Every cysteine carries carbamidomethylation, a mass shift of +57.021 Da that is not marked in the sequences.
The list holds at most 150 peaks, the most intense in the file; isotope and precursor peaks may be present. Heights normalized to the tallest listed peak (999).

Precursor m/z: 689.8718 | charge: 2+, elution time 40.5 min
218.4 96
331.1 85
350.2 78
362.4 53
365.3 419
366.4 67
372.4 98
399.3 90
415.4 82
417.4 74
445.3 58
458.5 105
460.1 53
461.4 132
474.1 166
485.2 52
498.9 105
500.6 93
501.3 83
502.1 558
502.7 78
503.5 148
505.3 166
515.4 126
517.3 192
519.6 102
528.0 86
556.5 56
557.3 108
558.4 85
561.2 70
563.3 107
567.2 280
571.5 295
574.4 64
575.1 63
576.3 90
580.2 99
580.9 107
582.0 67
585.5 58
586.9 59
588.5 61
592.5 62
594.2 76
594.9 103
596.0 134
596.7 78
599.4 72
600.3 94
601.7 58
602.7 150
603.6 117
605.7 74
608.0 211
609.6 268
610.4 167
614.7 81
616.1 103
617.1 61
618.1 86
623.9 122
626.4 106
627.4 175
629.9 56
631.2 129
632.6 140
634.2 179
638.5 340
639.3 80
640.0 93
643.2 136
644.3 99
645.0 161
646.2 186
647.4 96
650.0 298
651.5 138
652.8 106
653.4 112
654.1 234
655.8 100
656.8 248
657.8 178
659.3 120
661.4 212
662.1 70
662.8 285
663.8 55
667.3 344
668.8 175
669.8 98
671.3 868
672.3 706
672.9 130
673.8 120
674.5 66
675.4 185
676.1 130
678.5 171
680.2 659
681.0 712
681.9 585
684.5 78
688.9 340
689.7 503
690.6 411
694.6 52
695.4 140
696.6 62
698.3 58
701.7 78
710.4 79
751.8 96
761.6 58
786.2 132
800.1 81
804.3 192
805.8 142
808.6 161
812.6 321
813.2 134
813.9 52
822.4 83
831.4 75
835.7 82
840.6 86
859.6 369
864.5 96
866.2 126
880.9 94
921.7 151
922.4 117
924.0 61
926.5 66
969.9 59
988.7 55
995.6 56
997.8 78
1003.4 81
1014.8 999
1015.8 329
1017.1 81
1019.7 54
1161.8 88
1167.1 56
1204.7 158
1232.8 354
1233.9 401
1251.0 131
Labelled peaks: y2 +AK (218.4), y3 +F (365.3), y5 +SD (567.2), y6 +Q (695.4), y7 +I (808.6), y8 +L (921.7), b4 (458.5), b5 +L (571.5), b6 +I (684.5), b7 +Q (812.6), b9 +SD (1014.8), b10 +F (1161.8), b11 +A (1232.8), parent-H2O²⁺ (681.0), y3+i (366.4), y6+i (696.6), b9+i (1015.8)
Peptide: RTAELIQSDFAK
ID confidence: 98%
Lower-ranked matches: -
Molecular formula: C60H99N17O20
Mass error: +2.8 ppm
Intensity explained: 20%
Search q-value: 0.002

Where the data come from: Cleaved with trypsin. The instrument used was LTQ Orbitrap Elite. Low-resolution MS/MS; allow 0.5 m/z on fragment masses.